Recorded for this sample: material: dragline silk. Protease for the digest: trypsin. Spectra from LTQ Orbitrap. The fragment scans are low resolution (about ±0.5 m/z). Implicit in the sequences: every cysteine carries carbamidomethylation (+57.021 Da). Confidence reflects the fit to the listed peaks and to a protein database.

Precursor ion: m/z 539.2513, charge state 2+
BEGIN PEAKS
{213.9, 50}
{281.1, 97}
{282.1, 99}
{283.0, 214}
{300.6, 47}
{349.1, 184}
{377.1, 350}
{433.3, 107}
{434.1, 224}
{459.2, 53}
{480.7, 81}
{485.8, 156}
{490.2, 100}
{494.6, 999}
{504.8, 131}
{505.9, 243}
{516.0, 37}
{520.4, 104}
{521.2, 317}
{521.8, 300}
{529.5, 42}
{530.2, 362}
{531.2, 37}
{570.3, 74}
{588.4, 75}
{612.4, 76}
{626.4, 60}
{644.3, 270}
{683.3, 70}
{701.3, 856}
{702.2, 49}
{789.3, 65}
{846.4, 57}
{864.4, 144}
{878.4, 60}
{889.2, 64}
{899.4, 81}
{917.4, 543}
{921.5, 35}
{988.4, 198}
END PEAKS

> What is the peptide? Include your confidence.
GVGYGPGGGSGAAA (99%)

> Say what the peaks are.
377.1,b(4)
433.3,y(6)
434.1,b(5)
490.2,y(7)
530.2,precursor-H2O^2
570.3,b(7)-H2O
626.4,y(9)-H2O
644.3,y(9)
683.3,y(10)-H2O
701.3,y(10)
789.3,b(10)
864.4,y(11)
899.4,b(12)-H2O
917.4,b(12)
921.5,y(12)
988.4,b(13)

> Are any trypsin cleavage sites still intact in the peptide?
Missed cleavages: none.

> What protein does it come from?
Major ampullate spidroin 3B variant 1 (MaSp3B1, A0A8X6QY90), residues 442 to 455.

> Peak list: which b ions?
b4, b5, b10, b12 and b13.